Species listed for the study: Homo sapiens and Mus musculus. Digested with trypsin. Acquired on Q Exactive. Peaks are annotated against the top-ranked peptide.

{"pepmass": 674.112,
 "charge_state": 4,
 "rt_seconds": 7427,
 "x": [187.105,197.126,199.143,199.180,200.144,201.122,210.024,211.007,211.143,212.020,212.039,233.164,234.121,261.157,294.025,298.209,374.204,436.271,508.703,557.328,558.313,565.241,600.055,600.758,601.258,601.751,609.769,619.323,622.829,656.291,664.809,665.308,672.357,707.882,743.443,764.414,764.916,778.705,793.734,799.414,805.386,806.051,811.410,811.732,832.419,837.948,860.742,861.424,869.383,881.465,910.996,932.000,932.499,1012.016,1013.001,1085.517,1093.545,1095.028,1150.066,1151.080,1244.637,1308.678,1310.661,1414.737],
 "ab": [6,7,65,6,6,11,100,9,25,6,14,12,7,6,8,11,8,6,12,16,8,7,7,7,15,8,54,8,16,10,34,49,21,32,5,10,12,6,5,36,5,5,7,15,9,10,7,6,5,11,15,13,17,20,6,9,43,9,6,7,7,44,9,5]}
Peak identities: {"199.143": "b2", "298.209": "b3", "374.204": "internal-PIY", "436.271": "y7^2", "558.313": "y9^2", "622.829": "y10^2", "672.357": "y11^2", "707.882": "y12^2", "743.443": "y6", "764.414": "y13^2", "764.916": "y13^2 isotope", "799.414": "y20^3", "832.419": "y21^3", "837.948": "y14^2", "881.465": "y15^2", "932.000": "y16^2", "932.499": "b8", "1012.016": "y17^2", "1093.545": "y18^2", "1095.028": "b19-18^2", "1150.066": "y19^2", "1244.637": "y10", "1414.737": "y12"}
First choice: VVVPIYC(cam)TSFLAVEEDKQQKIAR
How sure: confident
Calculated monoisotopic mass: 2692.4258 Da; Backbone bonds with an ion: 15 of 22; Observed mass: 2692.419 Da